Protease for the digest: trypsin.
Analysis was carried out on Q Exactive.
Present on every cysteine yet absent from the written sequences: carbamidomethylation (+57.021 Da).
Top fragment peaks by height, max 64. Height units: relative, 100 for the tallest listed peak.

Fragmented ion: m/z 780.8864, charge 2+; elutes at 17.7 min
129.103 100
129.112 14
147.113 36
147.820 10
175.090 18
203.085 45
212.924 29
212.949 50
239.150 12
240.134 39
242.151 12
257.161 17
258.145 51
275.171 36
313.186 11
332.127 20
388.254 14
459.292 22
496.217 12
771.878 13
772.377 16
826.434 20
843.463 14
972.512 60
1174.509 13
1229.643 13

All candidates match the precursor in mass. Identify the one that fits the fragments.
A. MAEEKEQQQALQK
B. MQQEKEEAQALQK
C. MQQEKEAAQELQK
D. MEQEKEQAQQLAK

A. Number of matched b and y ions: 9 for A, 4 for B, 3 for C and 2 for D.

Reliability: almost certain, 99%
Peaks accounted for: y1-H2O 129.103, y1 147.113, a2 175.090, b2 203.085, internal LQ 242.151, y2-H2O 257.161, y2-NH3 258.145, y2 275.171, internal QAL 313.186, b3 332.127, y3 388.254, y4 459.292, precursor-H2O^2 771.878, precursor-NH3^2 772.377, y7-NH3 826.434, y7 843.463, y8 972.512, y10 1229.643